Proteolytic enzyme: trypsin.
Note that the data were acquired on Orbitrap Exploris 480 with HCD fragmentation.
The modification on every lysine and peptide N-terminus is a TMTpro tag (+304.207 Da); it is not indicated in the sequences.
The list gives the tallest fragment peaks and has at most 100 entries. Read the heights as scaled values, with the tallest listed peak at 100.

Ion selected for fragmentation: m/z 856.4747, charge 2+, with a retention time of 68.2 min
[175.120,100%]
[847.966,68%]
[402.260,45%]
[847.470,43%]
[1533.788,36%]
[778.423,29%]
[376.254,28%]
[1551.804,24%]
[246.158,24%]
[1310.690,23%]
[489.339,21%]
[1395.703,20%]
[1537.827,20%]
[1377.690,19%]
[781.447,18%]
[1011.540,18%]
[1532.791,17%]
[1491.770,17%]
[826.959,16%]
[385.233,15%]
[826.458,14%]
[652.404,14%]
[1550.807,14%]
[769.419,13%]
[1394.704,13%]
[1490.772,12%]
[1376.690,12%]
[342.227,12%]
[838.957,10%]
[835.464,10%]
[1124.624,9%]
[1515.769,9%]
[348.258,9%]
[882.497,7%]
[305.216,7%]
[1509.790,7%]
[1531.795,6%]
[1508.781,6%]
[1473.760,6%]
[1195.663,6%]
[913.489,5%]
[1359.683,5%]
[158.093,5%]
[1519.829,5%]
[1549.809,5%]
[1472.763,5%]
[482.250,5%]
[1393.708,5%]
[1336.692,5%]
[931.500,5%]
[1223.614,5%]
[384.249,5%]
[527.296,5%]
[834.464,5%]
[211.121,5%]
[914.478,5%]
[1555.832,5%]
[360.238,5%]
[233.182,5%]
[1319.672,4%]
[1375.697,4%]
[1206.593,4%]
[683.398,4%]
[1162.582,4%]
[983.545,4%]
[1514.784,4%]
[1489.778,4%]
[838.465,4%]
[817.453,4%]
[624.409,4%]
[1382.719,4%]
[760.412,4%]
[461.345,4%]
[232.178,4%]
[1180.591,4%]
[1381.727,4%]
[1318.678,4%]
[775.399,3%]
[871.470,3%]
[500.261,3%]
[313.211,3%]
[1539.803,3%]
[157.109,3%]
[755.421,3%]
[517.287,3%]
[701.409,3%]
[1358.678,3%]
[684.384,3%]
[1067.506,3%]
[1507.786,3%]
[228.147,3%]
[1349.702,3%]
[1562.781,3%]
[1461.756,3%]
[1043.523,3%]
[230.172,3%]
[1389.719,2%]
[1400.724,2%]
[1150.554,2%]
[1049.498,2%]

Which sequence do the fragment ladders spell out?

The uncharged mass of the precursor at m/z 856.4747 (2+) is 1710.935 Da.

For the y series, read from the C-terminus and start from water plus a proton (19.018):
y1 175.120: +156.102 = R
y3 402.260: +227.140 = possibly A + R, or L/I + N, or Q + V (order not shown)
y4 517.287: +115.027 = D
y6 701.409: +184.122 = possibly A + L/I (order not shown)
y8 931.500: +230.091 = possibly E + T, or M + V (order not shown)
y10 1223.614: +292.114 = possibly E + Y (order not shown)
y11 1336.692: +113.078 = L/I
Between the last y ion and the whole peptide (MH+): 375.25 = A with the terminal +304.21

The b series is read from the N-terminus and starts from a proton (1.007):
b1 376.254: +375.247 = A with the terminal +304.21
b2 489.339: +113.085 = L/I
b3 652.404: +163.065 = Y
b4 781.447: +129.043 = E
b5 882.497: +101.050 = T
b6 1011.540: +129.043 = E
b7 1124.624: +113.084 = L/I
b8 1195.663: +71.039 = A
b9 1310.690: +115.027 = D
b10 1381.727: +71.037 = A
b11 1537.827: +156.100 = R
What is left from the last b ion to MH+ less water: 156.10 = R

ALYETELADARR matches; calculated mass 1710.923 Da. The steps do not tell L from I, so the letters chosen there are not shown by the ladders.

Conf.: 99%
What each peak is:
175.120  y1
847.966  precursor-NH3(2+)
402.260  y3
847.470  precursor-H2O(2+)
376.254  b1
1310.690  b9
489.339  b2
1537.827  b11
781.447  b4
1011.540  b6
385.233  y3-NH3
652.404  b3
769.419  b11(2+)
1124.624  b7
348.258  a1
882.497  b5
305.216  cleaved tag
1195.663  b8
913.489  y8-H2O
158.093  y1-NH3
1519.829  b11-H2O
1336.692  y11
931.500  y8
1223.614  y10
384.249  y3-H2O
914.478  y8-NH3
1319.672  y11-NH3
1206.593  y10-NH3
683.398  y6-H2O
983.545  a6
624.409  a3
1382.719  b10 iso1
760.412  b11-H2O(2+)
461.345  a2
1381.727  b10
1318.678  y11-H2O
500.261  y4-NH3
313.211  y2-H2O
157.109  y1-H2O
517.287  y4
701.409  y6
684.384  y6-NH3
228.147  internal AR
1043.523  y9-NH3